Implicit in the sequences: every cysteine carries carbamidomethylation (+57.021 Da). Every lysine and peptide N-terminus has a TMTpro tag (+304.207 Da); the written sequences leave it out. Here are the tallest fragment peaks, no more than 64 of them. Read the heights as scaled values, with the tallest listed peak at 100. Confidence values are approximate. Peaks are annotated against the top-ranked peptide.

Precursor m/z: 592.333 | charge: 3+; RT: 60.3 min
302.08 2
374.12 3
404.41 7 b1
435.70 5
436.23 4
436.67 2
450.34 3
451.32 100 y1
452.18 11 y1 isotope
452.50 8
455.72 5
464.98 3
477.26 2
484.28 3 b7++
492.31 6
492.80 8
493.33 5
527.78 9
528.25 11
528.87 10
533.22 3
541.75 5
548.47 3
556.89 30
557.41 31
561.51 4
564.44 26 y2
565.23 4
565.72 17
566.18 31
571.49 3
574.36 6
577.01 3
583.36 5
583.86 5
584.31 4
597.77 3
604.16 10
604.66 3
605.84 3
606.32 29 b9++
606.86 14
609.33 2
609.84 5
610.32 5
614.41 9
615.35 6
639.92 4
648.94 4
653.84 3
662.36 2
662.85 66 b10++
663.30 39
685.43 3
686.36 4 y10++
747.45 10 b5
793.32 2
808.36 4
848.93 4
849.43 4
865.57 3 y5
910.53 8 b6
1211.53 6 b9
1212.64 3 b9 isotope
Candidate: VTGNAYGDEIK
Confidence: 99%
Formula: C66[13C]14H129N15[15N]4O25 | Calculated mass: 1773.9758 Da | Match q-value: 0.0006 | Species: Streptomyces formicae | Precursor neutral mass: 1773.977 Da | Residues whose order the peaks leave open: T2-A5, D8-E9

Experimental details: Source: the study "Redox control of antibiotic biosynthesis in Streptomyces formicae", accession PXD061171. The biological material was derived from Streptomyces formicae. Sample conditions: material: whole-cell biomass; medium: SFM agar; time: 5 days growth. For digestion, trypsin was used. Setup: Orbitrap Eclipse, CID. Expect fragment mass errors of up to 0.5 m/z.